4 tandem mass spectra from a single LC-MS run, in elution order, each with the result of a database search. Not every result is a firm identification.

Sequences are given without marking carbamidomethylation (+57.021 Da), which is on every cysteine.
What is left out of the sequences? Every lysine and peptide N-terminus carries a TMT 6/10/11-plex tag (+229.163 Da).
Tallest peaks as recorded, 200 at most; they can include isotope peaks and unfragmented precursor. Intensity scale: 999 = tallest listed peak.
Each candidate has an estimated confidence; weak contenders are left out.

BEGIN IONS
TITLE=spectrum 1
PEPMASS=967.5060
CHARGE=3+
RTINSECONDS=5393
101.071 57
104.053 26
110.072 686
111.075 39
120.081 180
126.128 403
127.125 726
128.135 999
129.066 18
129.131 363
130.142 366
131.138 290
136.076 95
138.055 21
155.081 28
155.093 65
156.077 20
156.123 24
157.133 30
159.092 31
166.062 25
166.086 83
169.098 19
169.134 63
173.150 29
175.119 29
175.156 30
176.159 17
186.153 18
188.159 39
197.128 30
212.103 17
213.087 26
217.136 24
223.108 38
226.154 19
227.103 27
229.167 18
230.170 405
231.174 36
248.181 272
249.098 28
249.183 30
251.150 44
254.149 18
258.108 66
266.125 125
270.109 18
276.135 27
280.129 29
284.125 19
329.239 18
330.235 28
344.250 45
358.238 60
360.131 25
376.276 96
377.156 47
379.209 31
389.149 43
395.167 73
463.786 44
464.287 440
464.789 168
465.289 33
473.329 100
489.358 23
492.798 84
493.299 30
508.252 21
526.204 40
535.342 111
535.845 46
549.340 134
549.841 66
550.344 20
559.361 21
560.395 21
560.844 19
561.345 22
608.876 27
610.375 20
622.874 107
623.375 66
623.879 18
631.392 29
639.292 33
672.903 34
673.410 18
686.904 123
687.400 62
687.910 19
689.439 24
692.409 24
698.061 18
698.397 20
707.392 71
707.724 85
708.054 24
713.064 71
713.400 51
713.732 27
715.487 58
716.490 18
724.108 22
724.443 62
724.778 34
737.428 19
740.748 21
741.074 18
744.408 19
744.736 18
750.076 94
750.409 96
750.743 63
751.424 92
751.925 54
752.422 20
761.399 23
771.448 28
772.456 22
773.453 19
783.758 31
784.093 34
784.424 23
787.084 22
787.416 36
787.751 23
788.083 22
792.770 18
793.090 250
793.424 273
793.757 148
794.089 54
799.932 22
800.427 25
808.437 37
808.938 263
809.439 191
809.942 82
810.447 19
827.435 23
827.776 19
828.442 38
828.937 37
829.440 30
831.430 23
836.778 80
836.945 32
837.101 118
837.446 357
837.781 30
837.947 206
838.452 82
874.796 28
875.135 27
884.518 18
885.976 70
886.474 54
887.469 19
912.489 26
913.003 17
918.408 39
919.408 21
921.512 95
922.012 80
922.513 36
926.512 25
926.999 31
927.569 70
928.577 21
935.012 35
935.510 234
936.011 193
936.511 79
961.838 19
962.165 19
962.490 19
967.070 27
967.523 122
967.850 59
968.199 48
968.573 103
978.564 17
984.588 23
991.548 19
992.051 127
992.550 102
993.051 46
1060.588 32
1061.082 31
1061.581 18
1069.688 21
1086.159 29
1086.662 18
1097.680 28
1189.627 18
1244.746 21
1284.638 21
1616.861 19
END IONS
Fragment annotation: 166.086 (y1 +F) | 223.108 (y2 +G) | 280.129 (y3 +G) | 918.408 (y8) | 1284.638 (y12) | 715.487 (b2 +QK) | 927.569 (b4 +PD) | 464.287 (b4^2+) | 984.588 (b5 +G) | 492.798 (b5^2+) | 1097.680 (b6 +I) | 549.340 (b6^2+) | 1244.746 (b7 +F) | 622.874 (b7^2+) | 686.904 (b8^2+ +Q) | 751.424 (b9^2+ +E) | 1616.861 (b10 +D) | 808.938 (b10^2+) | 837.446 (b11^2+ +G) | 885.976 (b12^2+ +P) | 935.510 (b13^2+ +V) | 992.051 (b14^2+ +I) | 1060.588 (b15^2+ +H) | 799.932 (b10-H2O^2+) | 800.427 (b10-NH3^2+) | 828.442 (b11-H2O^2+) | 926.512 (b13-H2O^2+) | 926.999 (b13-NH3^2+) | 330.235 (a1) | 961.838 (p-NH3^3+) | 155.081 (internal GP) | 169.134 (internal PV-CO) | 197.128 (internal PV) | 213.087 (internal PD) | 251.150 (internal IH) | 254.149 (internal GPV) | 258.108 (internal QE) | 266.125 (internal HQ) | 270.109 (internal PDG) | 276.135 (internal FQ) | 377.156 (internal HQE-H2O) | 379.209 (internal IHQ) | 389.149 (internal QEM) | 395.167 (internal HQE) | 508.252 (internal IHQE) | 101.071 (Q immonium) | 104.053 (M immonium) | 110.072 (H immonium) | 120.081 (F immonium) | 230.170 (tag ion) | 126.128 (reporter ion) | 127.125 (reporter ion) | 128.135 (reporter ion) | 129.131 (reporter ion) | 130.142 (reporter ion) | 131.138 (reporter ion) | 111.075 (H immonium isotope) | 231.174 (tag ion isotope) | 464.789 (b4^2+ isotope) | 465.289 (b4^2+ 2nd isotope) | 493.299 (b5^2+ isotope) | 549.841 (b6^2+ isotope) | 550.344 (b6^2+ 2nd isotope) | 623.375 (b7^2+ isotope) | 623.879 (b7^2+ 2nd isotope) | 687.400 (b8^2+ isotope) | 716.490 (b2 isotope) | 751.925 (b9^2+ isotope) | 752.422 (b9^2+ 2nd isotope) | 809.439 (b10^2+ isotope) | 809.942 (b10^2+ 2nd isotope) | 810.447 (b10^2+ 3rd isotope) | 828.937 (b11-H2O^2+ isotope) | 829.440 (b11-H2O^2+ 2nd isotope) | 837.947 (b11^2+ isotope) | 838.452 (b11^2+ 2nd isotope) | 886.474 (b12^2+ isotope) | 919.408 (y8 isotope) | 928.577 (b4 isotope) | 936.011 (b13^2+ isotope) | 936.511 (b13^2+ 2nd isotope) | 962.165 (p-NH3^3+ isotope) | 992.550 (b14^2+ isotope) | 993.051 (b14^2+ 2nd isotope) | 1061.082 (b15^2+ isotope) | 1061.581 (b15^2+ 2nd isotope)
Putative IDs:
* QKPDGIFQEDGPVIHQEMIGGF, very high
Modifications: only the fixed ones; Calculated monoisotopic mass: 2899.4944 Da; Error: +0.6 ppm; Share of listed intensity explained: 66%; Residues whose order the peaks leave open: Q1-K2, P3-D4, Q16-I19

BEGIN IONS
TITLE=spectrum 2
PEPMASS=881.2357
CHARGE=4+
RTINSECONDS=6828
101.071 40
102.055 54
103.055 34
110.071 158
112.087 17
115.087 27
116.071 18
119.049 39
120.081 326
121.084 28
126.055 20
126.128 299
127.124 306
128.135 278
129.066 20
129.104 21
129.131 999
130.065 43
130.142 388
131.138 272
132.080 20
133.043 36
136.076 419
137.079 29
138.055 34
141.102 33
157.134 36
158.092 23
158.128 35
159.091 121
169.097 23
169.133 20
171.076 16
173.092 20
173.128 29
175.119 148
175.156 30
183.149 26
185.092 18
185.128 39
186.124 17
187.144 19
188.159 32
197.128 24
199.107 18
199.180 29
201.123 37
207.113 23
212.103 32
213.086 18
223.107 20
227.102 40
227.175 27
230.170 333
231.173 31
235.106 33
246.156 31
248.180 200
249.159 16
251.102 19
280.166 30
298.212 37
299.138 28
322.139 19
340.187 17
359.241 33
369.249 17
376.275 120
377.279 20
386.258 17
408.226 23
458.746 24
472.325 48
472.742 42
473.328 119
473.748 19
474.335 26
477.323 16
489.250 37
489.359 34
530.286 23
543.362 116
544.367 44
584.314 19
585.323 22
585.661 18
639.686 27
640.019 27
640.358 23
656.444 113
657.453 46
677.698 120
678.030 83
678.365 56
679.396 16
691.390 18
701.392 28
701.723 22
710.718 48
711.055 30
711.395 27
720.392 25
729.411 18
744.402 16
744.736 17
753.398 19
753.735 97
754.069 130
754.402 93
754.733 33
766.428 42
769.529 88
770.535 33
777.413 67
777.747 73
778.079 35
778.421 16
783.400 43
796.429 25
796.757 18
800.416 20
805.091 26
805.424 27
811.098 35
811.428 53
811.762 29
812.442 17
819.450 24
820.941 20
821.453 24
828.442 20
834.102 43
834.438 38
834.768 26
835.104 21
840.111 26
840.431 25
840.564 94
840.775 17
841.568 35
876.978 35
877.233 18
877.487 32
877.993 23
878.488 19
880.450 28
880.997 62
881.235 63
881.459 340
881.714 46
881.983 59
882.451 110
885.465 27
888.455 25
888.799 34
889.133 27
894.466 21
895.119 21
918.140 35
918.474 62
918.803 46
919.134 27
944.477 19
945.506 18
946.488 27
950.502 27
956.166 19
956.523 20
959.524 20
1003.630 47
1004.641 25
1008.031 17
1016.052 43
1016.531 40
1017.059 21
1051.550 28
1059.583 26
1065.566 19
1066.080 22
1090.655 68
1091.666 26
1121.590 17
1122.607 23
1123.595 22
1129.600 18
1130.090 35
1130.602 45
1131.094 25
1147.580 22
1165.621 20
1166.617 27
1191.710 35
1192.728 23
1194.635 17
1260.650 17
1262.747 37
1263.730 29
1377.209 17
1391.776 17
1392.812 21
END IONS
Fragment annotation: 175.119 (y1 +R) | 246.156 (y2 +A) | 359.241 (y3 +L) | 472.325 (y4 +L) | 543.362 (y5 +A) | 656.444 (y6 +L) | 769.529 (y7 +L) | 840.564 (y8 +A) | 1003.630 (y9 +Y) | 1090.655 (y10 +S) | 1191.710 (y11 +T) | 1262.747 (y12 +A) | 1391.776 (y13 +E) | 408.226 (b4^2+) | 944.477 (b5 +E) | 472.742 (b5^2+) | 959.524 (b11^2+) | 1016.531 (b12^2+ +N) | 840.431 (b17^3+) | 1377.209 (b19^2+ +YA) | 956.166 (b20^3+ +L) | 158.092 (y1-NH3) | 812.442 (b9-H2O^2+) | 950.502 (b11-H2O^2+) | 1008.031 (b12-NH3^2+) | 1121.590 (b14-H2O^2+) | 876.978 (p-NH3^4+) | 881.235 (p^4+) | 298.212 (internal ALL) | 322.139 (internal SYA) | 369.249 (internal ALLA) | 101.071 (Q immonium) | 102.055 (E immonium) | 112.087 (R-NH3 immonium) | 136.076 (Y immonium) | 159.091 (W immonium) | 230.170 (tag ion) | 126.128 (reporter ion) | 127.124 (reporter ion) | 128.135 (reporter ion) | 129.131 (reporter ion) | 130.142 (reporter ion) | 131.138 (reporter ion) | 137.079 (Y immonium isotope) | 231.173 (tag ion isotope) | 544.367 (y5 isotope) | 657.453 (y6 isotope) | 770.535 (y7 isotope) | 841.568 (y8 isotope) | 877.233 (p-NH3^4+ isotope) | 877.487 (p-NH3^4+ 2nd isotope) | 1004.641 (y9 isotope) | 1091.666 (y10 isotope)
Putative IDs:
* NRWEEPN(+0.98)QKLYNVEATSYALLALLAR, low
* NRWEEPNQKLYNVEATSYALLALLAR isolated at M+1, very low
* NRWEEPNQ(+0.98)KLYNVEATSYALLALLAR, very low
* N(+0.98)RWEEPNQKLYNVEATSYALLALLAR, very low

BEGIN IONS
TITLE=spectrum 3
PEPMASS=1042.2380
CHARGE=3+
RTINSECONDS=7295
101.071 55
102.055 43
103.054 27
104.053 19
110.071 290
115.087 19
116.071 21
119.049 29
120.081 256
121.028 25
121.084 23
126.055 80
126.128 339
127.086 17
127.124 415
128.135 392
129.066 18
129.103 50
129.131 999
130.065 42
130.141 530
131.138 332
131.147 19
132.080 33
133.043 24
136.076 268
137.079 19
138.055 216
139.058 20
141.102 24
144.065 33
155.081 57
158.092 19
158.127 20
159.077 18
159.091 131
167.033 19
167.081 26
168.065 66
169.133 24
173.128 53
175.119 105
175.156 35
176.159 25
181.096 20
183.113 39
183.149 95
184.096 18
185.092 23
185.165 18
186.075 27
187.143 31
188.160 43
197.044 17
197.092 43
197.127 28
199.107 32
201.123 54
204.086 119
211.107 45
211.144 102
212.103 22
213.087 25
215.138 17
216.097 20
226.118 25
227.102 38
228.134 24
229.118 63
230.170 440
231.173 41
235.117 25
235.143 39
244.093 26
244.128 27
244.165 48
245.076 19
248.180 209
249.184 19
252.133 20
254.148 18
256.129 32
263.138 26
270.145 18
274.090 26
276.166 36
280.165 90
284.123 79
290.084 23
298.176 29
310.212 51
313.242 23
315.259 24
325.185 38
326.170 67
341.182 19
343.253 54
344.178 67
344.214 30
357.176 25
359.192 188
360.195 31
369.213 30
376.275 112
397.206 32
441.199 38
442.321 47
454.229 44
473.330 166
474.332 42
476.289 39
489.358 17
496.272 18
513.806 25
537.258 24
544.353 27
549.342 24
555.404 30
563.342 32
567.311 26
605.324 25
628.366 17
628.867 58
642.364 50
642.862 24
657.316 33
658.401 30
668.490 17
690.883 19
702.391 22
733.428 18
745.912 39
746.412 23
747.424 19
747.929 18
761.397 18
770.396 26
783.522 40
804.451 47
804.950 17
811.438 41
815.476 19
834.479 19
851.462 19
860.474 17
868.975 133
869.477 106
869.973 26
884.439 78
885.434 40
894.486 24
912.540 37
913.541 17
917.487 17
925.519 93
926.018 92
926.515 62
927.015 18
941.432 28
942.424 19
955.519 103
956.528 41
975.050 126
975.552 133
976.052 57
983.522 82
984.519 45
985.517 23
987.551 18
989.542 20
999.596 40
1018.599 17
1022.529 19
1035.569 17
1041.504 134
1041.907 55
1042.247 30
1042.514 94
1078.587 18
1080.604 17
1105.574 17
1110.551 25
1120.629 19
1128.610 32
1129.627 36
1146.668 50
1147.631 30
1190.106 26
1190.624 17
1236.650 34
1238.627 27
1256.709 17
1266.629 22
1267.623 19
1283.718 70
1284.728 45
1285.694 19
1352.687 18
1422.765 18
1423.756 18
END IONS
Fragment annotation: 175.119 (y1 +R) | 834.479 (y8) | 1018.599 (y10 +AL) | 1422.765 (y14) | 860.474 (y17^2+ +SPL) | 344.214 (b1 +N) | 513.806 (b5^2+) | 563.342 (b6^2+ +V) | 1256.709 (b7 +M) | 628.867 (b7^2+) | 702.391 (b8^2+ +F) | 745.912 (b9^2+ +S) | 987.551 (b14^2+) | 158.092 (y1-NH3) | 851.462 (y17-H2O^2+) | 1035.569 (p-H2O^3+) | 104.053 (M immonium) | 120.081 (F immonium) | 230.170 (tag ion) | 126.128 (reporter ion) | 127.124 (reporter ion) | 128.135 (reporter ion) | 129.131 (reporter ion) | 130.141 (reporter ion) | 131.138 (reporter ion) | 131.147 (reporter ion) | 121.084 (F immonium isotope) | 231.173 (tag ion isotope) | 746.412 (b9^2+ isotope) | 1423.756 (y14 isotope)
Putative IDs:
* NPNKNVMFSPLSVSMALAFLSLGAR isolated at M+2, very low

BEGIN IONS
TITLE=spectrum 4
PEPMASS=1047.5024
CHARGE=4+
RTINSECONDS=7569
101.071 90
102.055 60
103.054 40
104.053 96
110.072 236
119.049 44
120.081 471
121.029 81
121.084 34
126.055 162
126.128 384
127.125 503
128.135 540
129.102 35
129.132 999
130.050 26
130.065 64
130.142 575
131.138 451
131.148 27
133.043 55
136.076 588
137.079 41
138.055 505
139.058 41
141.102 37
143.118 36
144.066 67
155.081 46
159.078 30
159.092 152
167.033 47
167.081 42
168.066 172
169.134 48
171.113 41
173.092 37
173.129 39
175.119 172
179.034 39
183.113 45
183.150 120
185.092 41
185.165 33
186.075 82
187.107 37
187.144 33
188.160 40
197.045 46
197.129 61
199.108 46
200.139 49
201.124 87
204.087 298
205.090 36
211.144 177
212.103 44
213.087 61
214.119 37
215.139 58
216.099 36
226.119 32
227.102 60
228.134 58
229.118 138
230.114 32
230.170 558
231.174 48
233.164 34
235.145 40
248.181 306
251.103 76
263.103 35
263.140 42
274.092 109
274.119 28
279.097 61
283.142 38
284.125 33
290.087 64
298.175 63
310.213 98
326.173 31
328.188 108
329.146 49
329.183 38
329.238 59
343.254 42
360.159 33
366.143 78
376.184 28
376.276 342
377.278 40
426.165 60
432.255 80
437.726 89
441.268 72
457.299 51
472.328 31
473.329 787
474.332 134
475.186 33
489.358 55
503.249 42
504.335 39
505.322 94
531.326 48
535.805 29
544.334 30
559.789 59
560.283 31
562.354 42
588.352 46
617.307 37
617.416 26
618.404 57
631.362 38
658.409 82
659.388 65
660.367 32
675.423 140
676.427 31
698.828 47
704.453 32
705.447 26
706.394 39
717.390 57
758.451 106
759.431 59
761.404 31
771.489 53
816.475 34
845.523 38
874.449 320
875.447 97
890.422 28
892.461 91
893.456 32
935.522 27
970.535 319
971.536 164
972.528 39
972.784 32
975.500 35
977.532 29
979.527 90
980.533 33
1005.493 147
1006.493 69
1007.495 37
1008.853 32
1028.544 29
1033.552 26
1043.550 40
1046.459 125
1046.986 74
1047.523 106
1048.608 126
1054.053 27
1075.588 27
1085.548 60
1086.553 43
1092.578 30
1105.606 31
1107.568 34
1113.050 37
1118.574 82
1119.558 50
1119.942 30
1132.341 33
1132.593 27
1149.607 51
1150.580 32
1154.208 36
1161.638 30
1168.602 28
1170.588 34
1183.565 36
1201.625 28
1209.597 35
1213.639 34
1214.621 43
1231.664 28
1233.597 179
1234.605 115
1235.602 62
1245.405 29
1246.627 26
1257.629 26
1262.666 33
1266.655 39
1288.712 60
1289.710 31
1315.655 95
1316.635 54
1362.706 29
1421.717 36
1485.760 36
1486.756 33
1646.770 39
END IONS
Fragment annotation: 175.119 (y1 +R) | 432.255 (y4 +SGI) | 531.326 (y5 +V) | 659.388 (y6 +Q) | 758.451 (y7 +V) | 970.535 (y9 +PD) | 1085.548 (y10 +D) | 1214.621 (y11 +E) | 1315.655 (y12 +T) | 1485.760 (y14 +GL) | 329.238 (b1 +V) | 457.299 (b2 +Q) | 544.334 (b3 +S) | 631.362 (b4 +S) | 759.431 (b5 +Q) | 874.449 (b6 +D) | 1246.627 (y22-H2O^2+) | 1646.770 (y28-H2O^2+) | 329.146 (internal DVN) | 426.165 (internal DYF) | 101.071 (Q immonium) | 102.055 (E immonium) | 104.053 (M immonium) | 120.081 (F immonium) | 133.043 (C(cam) immonium) | 136.076 (Y immonium) | 230.170 (tag ion) | 126.128 (reporter ion) | 127.125 (reporter ion) | 128.135 (reporter ion) | 129.132 (reporter ion) | 130.142 (reporter ion) | 131.138 (reporter ion) | 131.148 (reporter ion) | 121.084 (F immonium isotope) | 137.079 (Y immonium isotope) | 231.174 (tag ion isotope) | 875.447 (b6 isotope) | 971.536 (y9 isotope) | 1086.553 (y10 isotope) | 1486.756 (y14 isotope)
Putative IDs:
* VQSSQDM(+15.99)LDYFDFIYDVNLCGLTEDPDVQVSGIR isolated at M+3, moderate
* VQSSQDMLDYFDFIYDVNLCGLTEDP(+15.99)DVQVSGIR isolated at M+3, very low

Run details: The sample was sourced from Bos taurus. Recorded for this sample: material: serum. Digestion of the proteins employed trypsin. Instrument for these spectra: Q Exactive.